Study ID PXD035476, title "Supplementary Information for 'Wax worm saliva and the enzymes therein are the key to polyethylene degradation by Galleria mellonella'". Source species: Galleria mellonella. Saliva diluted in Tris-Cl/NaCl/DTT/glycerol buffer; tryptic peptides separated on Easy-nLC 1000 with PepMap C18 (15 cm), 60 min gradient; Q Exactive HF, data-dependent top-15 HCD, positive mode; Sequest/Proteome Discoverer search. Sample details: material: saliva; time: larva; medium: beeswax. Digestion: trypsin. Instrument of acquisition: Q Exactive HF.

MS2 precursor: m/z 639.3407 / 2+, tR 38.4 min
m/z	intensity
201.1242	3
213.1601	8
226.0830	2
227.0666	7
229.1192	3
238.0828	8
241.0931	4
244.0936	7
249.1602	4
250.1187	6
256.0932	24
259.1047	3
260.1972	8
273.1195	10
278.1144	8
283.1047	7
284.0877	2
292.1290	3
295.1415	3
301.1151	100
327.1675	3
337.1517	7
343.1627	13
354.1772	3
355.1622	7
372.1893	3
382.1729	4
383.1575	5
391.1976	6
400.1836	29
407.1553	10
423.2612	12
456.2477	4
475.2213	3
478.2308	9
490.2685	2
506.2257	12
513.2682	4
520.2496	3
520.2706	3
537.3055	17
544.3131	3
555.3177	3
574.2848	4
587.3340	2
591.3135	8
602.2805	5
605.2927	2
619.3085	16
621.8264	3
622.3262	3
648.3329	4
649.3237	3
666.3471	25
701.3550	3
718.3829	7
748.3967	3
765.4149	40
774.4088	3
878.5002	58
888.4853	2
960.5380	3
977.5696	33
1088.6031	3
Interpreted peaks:
* 201.12 = internal VE-CO
* 213.16 = internal VI
* 226.08 = internal EN-H2O
* 229.12 = internal VE
* 244.09 = internal EN
* 250.12 = internal NY-CO
* 260.20 = y2
* 273.12 = a2
* 278.11 = internal NY
* 283.10 = b2-H2O
* 284.09 = b2-NH3
* 301.12 = b2
* 343.16 = internal VEN
* 372.19 = a3
* 382.17 = b3-H2O
* 383.16 = b3-NH3
* 391.20 = internal NYI
* 400.18 = b3
* 407.16 = internal ENY
* 423.26 = y3
* 456.25 = internal IVEN
* 506.23 = internal VENY
* 513.27 = b4
* 537.31 = y4
* 544.31 = y9-H2O^2
* 648.33 = y5-H2O
* 649.32 = y5-NH3
* 666.35 = y5
* 748.40 = y6-NH3
* 765.41 = y6
* 878.50 = y7
* 960.54 = y8-NH3
* 977.57 = y8
* 1088.60 = y9-NH3
Assignment: D(cam)QVIVENYIK
Confidence: toss-up, 45%
Runners-up: (cam)-DQVIVENYIK (long shot, 30%)
The doubt is over which residue is modified.
Precursor neutral mass: 1276.667 Da